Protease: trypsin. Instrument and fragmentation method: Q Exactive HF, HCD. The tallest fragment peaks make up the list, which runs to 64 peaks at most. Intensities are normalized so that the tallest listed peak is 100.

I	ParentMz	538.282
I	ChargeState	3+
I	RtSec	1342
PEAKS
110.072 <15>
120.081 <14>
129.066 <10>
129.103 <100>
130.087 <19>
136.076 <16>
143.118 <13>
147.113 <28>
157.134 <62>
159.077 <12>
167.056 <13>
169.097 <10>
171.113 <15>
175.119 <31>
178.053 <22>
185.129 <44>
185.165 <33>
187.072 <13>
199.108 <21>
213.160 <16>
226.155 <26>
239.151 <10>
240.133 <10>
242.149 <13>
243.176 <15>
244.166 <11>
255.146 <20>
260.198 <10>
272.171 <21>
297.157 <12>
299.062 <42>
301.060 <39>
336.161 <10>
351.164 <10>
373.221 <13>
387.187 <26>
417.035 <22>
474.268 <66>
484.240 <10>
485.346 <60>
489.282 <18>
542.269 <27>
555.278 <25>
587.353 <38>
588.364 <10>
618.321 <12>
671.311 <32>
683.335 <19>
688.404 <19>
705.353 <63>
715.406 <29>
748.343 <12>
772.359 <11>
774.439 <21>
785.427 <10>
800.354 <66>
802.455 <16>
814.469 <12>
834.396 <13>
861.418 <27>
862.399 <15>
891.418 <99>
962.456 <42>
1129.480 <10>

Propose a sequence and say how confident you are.
1. KEEPAQQNTLTTPR: secure

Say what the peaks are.
y_1 = 175.119, b_2-H2O = 240.133, y_2-NH3 = 255.146, y_2 = 272.171, internal PAQ = 297.157, y_3 = 373.221, b_3 = 387.187, y_4 = 474.268, b_4 = 484.240, b_5 = 555.278, y_5 = 587.353, b_6 = 683.335, y_6 = 688.404, y_7-NH3 = 785.427, y_7 = 802.455